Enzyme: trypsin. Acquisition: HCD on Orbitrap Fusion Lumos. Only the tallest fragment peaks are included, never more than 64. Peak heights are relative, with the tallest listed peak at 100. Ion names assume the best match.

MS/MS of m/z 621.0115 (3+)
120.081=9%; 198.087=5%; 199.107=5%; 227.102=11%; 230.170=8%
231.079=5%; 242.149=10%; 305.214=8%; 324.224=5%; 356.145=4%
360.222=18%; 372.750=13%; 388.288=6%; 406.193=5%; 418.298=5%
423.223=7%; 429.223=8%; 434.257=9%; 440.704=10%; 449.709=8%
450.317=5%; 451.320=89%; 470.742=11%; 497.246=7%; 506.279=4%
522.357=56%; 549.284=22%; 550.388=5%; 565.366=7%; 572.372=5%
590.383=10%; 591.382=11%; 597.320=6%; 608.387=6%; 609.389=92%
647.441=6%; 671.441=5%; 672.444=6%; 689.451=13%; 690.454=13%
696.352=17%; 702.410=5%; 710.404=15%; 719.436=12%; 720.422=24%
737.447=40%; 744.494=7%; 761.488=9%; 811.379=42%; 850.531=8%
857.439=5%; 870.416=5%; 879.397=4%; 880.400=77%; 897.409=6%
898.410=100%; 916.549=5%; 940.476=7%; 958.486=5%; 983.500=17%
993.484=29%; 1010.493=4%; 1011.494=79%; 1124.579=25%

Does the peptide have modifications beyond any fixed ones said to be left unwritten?
Yes, record a TMTpro tag on the N-terminus and a TMTpro tag on K11.

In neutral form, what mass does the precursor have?
First m/z − 1.00728, then × 3: 1860.013 Da.

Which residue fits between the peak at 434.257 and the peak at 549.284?
Observed difference: 115.027. Matching residue: aspartate (D). Residue mass: 115.027.

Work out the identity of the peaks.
{"120.081": "imm(F)", "242.149": "internal LQ", "305.214": "cleaved tag", "360.222": "y4-H2O++", "434.257": "b1", "451.320": "y1", "522.357": "y2", "549.284": "b2", "591.382": "y3-H2O", "609.389": "y3", "696.352": "b3", "719.436": "y4-H2O", "720.422": "y4-NH3", "737.447": "y4", "811.379": "b4", "850.531": "y5", "870.416": "a5", "880.400": "b5-H2O", "898.410": "b5", "983.500": "a6", "993.484": "b6-H2O", "1011.494": "b6", "1124.579": "b7"}

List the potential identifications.
(+304.21)-EDFDSLLQSAK(+304.21)
Posterior probability: 99%
Also possible: nothing close

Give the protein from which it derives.
Amino acid transporter heavy chain SLC3A2 (SLC3A2, P08195), residues 288 to 298.

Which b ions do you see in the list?
b1, b2, b3, b4, b5, b6 and b7.

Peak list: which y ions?
y1, y2, y3, y4 and y5.

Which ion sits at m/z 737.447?
You are looking at y4 at m/z 737.447, which corresponds to the last 4 residues (QSAK), charge 1+.